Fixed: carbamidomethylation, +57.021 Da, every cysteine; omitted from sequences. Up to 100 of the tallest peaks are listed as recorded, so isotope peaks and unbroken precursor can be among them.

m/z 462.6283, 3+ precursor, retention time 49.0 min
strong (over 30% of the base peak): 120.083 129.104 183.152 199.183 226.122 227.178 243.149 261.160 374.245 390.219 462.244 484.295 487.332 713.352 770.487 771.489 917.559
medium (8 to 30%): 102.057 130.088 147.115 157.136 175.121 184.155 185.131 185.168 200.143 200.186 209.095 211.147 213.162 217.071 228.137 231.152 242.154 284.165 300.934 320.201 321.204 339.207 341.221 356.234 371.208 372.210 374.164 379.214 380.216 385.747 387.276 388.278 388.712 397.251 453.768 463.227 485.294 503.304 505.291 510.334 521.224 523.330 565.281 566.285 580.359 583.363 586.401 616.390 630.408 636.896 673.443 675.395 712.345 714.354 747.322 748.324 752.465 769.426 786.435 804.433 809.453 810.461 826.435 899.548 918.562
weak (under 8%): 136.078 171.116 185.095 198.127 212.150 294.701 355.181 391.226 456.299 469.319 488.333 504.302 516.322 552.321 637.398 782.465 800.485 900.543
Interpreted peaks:
147.115	y1
261.160	y2
374.245	y3
487.332	y4
586.401	y5
770.487	y7
385.747	y7 2+
917.559	y8
523.330	y9 2+
580.359	y10 2+
636.896	y11 2+
227.178	b2
341.221	b3
469.319	b4
616.390	b5
800.485	b7
899.548	b8
129.104	y1-H2O
130.088	y1-NH3
243.149	y2-H2O
356.234	y3-H2O
782.465	b7-H2O
199.183	a2
284.165	internal-PSV
390.219	internal-NKF
397.251	internal-PSVL
503.304	internal-LNKF
510.334	internal-PSVLI
120.083	Imm-F
200.186	a2 M+1
391.226	internal-NKF M+1
488.333	y4 M+1
637.398	y11 2+ M+1
771.489	y7 M+1
918.562	y8 M+1
Assignment: ILNKFPSVLINK (99%)
Explained intensity: 49%; Bond coverage: 10 of 11; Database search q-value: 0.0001; Protein: Glycosyltransferase family 4 protein (CNY62_02900, A0A1D2KXV3); Organism: Brochothrix thermosphacta; Stretches of unproven order: P6-S7
Looks chimeric with: DRVIVEGINMIK (3+), giving b3 371.208, b4 484.295, y4 505.291, b5 583.363, y6 675.395, b7 769.426

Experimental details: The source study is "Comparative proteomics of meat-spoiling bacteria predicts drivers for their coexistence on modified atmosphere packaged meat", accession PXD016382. Conditions of this sample: material: bacterial cells; medium: meat simulation medium; time: exponential growth phase. Cleavage enzyme: trypsin. MS instrument: Q Exactive HF-X | fragmentation: HCD.